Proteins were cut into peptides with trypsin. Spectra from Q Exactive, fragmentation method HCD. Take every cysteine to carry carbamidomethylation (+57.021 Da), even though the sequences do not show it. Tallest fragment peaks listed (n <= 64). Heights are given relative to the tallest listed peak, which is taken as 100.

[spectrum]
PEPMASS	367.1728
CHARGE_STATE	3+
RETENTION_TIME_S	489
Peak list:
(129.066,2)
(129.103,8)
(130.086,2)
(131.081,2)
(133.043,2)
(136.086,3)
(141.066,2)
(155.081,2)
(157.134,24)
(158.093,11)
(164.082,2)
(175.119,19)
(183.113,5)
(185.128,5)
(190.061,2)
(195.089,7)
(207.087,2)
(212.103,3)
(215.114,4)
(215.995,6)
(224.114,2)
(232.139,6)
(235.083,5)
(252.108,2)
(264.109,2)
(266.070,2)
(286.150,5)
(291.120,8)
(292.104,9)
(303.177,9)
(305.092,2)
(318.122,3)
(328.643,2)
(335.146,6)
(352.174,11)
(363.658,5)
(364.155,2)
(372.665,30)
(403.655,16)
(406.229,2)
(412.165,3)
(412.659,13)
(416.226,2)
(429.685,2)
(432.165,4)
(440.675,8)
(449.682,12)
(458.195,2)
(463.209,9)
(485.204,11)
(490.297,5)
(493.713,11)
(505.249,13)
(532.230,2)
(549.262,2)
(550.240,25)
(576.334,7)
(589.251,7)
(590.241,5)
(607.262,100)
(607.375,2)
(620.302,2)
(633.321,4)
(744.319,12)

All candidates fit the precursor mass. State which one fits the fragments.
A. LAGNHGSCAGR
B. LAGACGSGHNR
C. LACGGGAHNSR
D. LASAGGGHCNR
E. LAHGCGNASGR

LAGNHGSCAGR (A).

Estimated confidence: very high
Peaks accounted for:
AG internal 129.066
imm. C(cam) 133.043
a2+ 157.134
y1-NH3+ 158.093
y1+ 175.119
b2+ 185.128
HG internal 195.089
y2-NH3+ 215.114
NH-CO internal 224.114
y2+ 232.139
NH internal 252.108
y3-NH3+ 286.150
y3+ 303.177
GSC internal 305.092
y7-H2O++ 363.658
y7-NH3++ 364.155
y7++ 372.665
y8++ 429.685
y9-NH3++ 449.682
y9++ 458.195
y4+ 463.209
y10-NH3++ 485.204
y10++ 493.713
y5-H2O+ 532.230
y5+ 550.240
y6-H2O+ 589.251
y6-NH3+ 590.241
y6+ 607.262
y7+ 744.319